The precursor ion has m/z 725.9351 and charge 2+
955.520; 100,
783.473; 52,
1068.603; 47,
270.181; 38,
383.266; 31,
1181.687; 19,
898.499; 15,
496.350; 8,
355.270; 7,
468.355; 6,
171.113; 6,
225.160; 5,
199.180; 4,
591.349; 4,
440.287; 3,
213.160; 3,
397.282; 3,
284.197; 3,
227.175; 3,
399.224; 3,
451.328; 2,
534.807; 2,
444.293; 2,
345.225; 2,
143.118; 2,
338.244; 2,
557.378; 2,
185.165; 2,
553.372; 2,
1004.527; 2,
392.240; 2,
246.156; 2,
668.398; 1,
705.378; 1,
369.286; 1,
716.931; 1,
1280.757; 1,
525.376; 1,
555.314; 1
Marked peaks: 143.118 is a2, 171.113 is b2, 185.165 is internal LV-CO, 199.180 is internal LI-CO, 213.160 is internal LV, 227.175 is internal LI, 246.156 is y2, 270.181 is b3, 284.197 is internal LIG, 345.225 is y3, 355.270 is a4, 383.266 is b4, 392.240 is y7++, 399.224 is internal LIGD, 444.293 is y4, 468.355 is a5, 496.350 is b5, 525.376 is a6, 534.807 is y10++, 553.372 is b6, 557.378 is y5, 591.349 is y11++, 668.398 is b7, 716.931 is parent-H2O++, 783.473 is y7, 898.499 is y8, 955.520 is y9, 1068.603 is y10, 1181.687 is y11, 1280.757 is y12
Assignment: GLVLIGDPEIVVAR
How sure: 99%
Other contenders: none close
Modifications: none
Calculated mass: 1449.8555 Da
Error: +0.1 ppm
Source protein: 50S ribosomal protein L25 (rplY, A0A0D8FUX0)
Position in protein: 156-169
Order not shown by the fragments: G1-L2, P8-E9, A13-R14

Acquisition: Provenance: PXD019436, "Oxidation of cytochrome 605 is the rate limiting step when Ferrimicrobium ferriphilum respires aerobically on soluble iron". Derived from Ferrimicrobium acidiphilum DSM 19497. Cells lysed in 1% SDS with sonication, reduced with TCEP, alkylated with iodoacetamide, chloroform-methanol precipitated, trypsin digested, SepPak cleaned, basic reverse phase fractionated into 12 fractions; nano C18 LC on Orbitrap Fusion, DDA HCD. Recorded for this sample: run type: fraction series; strain: DSM 19497; material: cells; fraction: basic reverse phase fraction 11. The protease here was trypsin. Fragment spectra were generated by HCD and measured on Orbitrap Fusion.